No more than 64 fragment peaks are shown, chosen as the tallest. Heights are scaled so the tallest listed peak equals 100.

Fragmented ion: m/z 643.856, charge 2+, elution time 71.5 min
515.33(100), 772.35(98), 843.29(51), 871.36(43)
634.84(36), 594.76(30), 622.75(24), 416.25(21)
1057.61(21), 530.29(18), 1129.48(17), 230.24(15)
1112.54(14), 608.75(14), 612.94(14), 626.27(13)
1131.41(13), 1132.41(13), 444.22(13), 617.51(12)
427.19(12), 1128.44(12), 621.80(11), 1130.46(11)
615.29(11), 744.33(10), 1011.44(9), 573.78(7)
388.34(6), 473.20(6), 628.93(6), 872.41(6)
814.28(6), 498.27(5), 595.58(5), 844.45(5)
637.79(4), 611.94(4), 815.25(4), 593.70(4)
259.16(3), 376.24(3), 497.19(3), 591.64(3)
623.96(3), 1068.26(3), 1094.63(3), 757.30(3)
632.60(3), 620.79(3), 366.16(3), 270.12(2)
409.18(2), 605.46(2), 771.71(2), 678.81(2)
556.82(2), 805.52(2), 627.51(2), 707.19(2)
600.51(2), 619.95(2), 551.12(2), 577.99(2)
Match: (tmt)-WGGLEAPATR, 99%
Modifications: a TMT 6/10/11-plex tag on the N-terminus | Monoisotopic mass: 1285.6982 Da | Cleavages seen: 7 of 9 | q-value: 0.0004 | Source protein: Ubiquitin carboxyl-terminal hydrolase 19 (Usp19, Q3UJD6) | Taxon: Mus musculus | Stretches of unproven order: L4-E5, P7-A8
Fragment annotation:
515.33(100) y5+, 772.35(98) b5+, 843.29(51) b6+, 871.36(43) y9+
634.84(36) p-H2O++, 594.76(30) none, 622.75(24) none, 416.25(21) b1+
1057.61(21) none, 530.29(18) b3+, 1129.48(17) none, 230.24(15) none
1112.54(14) b9+, 608.75(14) none, 612.94(14) none, 626.27(13) y6-H2O+ or b4-NH3+
1131.41(13) none, 1132.41(13) none, 444.22(13) y4+, 617.51(12) none
427.19(12) y4-NH3+ or y9-H2O++, 1128.44(12) none, 621.80(11) none, 1130.46(11) none
615.29(11) a4+, 744.33(10) none, 1011.44(9) b8+, 573.78(7) none
388.34(6) a1+, 473.20(6) b2+, 628.93(6) none, 872.41(6) y9+ 13C
814.28(6) y8+, 498.27(5) y5-NH3+, 595.58(5) none, 844.45(5) b6+ 13C
637.79(4) none, 611.94(4) none, 815.25(4) none, 593.70(4) none
259.16(3) y2-NH3+, 376.24(3) none, 497.19(3) y5-H2O+, 591.64(3) none
623.96(3) none, 1068.26(3) none, 1094.63(3) b9-H2O+, 757.30(3) y7+
632.60(3) none, 620.79(3) none, 366.16(3) none, 270.12(2) none
409.18(2) none, 605.46(2) none, 771.71(2) none, 678.81(2) none
556.82(2) none, 805.52(2) none, 627.51(2) none, 707.19(2) none
600.51(2) none, 619.95(2) none, 551.12(2) none, 577.99(2) none

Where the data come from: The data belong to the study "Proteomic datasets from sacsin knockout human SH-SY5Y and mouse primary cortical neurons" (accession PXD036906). Taxonomy: Mus musculus. Proteins were cut into peptides with trypsin. Ions fragmented via CID. Expect fragment mass errors of up to 0.5 m/z.